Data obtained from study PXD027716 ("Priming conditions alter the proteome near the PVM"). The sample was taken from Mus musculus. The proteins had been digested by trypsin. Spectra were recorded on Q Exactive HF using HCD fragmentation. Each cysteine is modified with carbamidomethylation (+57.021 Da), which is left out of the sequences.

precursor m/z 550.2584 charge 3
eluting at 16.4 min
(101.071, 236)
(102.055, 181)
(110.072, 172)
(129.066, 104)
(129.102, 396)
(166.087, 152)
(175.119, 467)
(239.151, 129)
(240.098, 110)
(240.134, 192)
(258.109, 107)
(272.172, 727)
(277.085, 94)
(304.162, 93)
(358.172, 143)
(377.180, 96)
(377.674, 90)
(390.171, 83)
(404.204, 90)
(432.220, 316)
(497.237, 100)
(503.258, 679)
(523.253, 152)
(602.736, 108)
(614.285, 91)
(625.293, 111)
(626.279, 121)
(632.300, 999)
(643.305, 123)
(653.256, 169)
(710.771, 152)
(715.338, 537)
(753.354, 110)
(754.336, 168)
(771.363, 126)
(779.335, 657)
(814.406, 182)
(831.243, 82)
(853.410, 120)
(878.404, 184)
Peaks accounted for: 175.119 -> y1, 304.162 -> y2, 432.220 -> y3, 503.258 -> y4, 632.300 -> y5, 779.335 -> y6, 390.171 -> y6^2, 878.404 -> y7, 643.305 -> b5, 771.363 -> b6, 614.285 -> y5-H2O, 715.338 -> y6-CH4SO, 358.172 -> y6-CH4SO^2, 814.406 -> y7-CH4SO, 239.151 -> b2-H2O, 240.134 -> b2-NH3, 497.237 -> b4-NH3, 625.293 -> b5-H2O, 626.279 -> b5-NH3, 753.354 -> b6-H2O, 754.336 -> b6-NH3, 377.180 -> b6-H2O^2, 377.674 -> b6-NH3^2, 853.410 -> b7-NH3, 101.071 -> a1, 240.098 -> int(EQ-H2O), 258.109 -> int(EQ), 277.085 -> int(M[+15.9949]E), 102.055 -> immonium E
Best candidate: QKEQEQVM[+15.9949]EAQER
Confidence in the match: 99%
Modified residues: oxidation on M8
Elemental formula: C65H109N21O27S
Intensity explained: 74%
Backbone bonds with an ion: 8 of 12
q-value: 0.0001
Species: Mus musculus
Observed mass: 1647.753 Da
Order not shown by the fragments: Q1-E5